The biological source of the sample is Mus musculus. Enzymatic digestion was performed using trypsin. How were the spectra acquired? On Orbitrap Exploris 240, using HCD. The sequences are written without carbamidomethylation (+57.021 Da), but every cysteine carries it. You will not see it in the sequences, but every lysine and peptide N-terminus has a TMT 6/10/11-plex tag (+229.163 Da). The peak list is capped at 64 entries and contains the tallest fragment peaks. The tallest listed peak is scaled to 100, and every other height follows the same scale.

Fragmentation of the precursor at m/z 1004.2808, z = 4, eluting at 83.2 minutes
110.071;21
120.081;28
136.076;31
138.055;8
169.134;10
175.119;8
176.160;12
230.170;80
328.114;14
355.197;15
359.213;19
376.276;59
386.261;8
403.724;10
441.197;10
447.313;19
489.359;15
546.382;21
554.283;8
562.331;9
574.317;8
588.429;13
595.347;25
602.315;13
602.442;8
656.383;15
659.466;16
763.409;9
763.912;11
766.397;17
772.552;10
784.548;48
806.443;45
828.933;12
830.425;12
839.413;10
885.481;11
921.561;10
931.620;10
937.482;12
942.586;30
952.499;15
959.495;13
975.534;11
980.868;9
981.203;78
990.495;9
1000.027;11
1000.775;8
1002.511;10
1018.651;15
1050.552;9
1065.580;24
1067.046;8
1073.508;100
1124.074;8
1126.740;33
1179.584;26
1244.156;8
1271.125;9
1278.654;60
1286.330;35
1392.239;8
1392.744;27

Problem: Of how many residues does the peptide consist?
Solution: It contains 25 residues.

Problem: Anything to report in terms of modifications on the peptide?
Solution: Modifications to report: none.

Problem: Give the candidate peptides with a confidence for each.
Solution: EGWVEQDPKEILQSVYECIEKTCEK (99%)

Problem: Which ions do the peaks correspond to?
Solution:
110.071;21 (none)
120.081;28 (none)
136.076;31 (imm. Y)
138.055;8 (none)
169.134;10 (none)
175.119;8 (none)
176.160;12 (none)
230.170;80 (intact tag)
328.114;14 (none)
355.197;15 (none)
359.213;19 (b1)
376.276;59 (y1)
386.261;8 (none)
403.724;10 (none)
441.197;10 (none)
447.313;19 (none)
489.359;15 (none)
546.382;21 (none)
554.283;8 (none)
562.331;9 (y5++)
574.317;8 (a3)
588.429;13 (none)
595.347;25 (none)
602.315;13 (b3)
602.442;8 (none)
656.383;15 (none)
659.466;16 (none)
763.409;9 (y8++)
763.912;11 (y8++ M+1)
766.397;17 (y4)
772.552;10 (none)
784.548;48 (none)
806.443;45 (none)
828.933;12 (b10++)
830.425;12 (b5)
839.413;10 (none)
885.481;11 (b11++)
921.561;10 (none)
931.620;10 (none)
937.482;12 (none)
942.586;30 (none)
952.499;15 (none)
959.495;13 (none)
975.534;11 (none)
980.868;9 (none)
981.203;78 (y18+++)
990.495;9 (none)
1000.027;11 (p-NH3++++)
1000.775;8 (none)
1002.511;10 (y12++)
1018.651;15 (none)
1050.552;9 (none)
1065.580;24 (none)
1067.046;8 (none)
1073.508;100 (b7)
1124.074;8 (none)
1126.740;33 (none)
1179.584;26 (none)
1244.156;8 (y16++)
1271.125;9 (none)
1278.654;60 (none)
1286.330;35 (none)
1392.239;8 (none)
1392.744;27 (none)

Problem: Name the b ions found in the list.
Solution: b1, b3, b5, b7, b10 and b11.

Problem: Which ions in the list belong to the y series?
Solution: y1, y4, y5, y8, y12, y16 and y18.

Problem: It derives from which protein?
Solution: Glycerol kinase (Gk, Q64516), residues 50 to 74.